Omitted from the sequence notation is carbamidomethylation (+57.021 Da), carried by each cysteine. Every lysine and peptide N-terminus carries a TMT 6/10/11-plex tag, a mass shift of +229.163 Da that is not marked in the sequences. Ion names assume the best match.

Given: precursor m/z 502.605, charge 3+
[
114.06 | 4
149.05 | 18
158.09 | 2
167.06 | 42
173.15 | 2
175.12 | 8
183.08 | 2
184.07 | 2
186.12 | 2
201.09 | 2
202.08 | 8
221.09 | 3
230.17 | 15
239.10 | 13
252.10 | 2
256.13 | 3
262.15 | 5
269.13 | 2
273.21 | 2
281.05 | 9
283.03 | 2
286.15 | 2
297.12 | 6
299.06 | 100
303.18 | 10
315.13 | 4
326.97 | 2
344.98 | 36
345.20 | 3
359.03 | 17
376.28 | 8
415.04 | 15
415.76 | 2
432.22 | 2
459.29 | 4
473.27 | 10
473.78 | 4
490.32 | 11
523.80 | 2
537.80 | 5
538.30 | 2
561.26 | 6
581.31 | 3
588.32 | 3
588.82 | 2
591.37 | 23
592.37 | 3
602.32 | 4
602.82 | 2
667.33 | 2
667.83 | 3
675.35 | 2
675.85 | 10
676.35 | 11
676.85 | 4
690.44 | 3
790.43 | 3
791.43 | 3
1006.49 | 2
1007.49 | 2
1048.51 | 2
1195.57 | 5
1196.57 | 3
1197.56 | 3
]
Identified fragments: none made
What it could be: unknown

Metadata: This sample is of Mus musculus origin. Sample conditions: strain: C57BL/6J; material: pancreatic islets. Fragment tolerance: 0.5 m/z.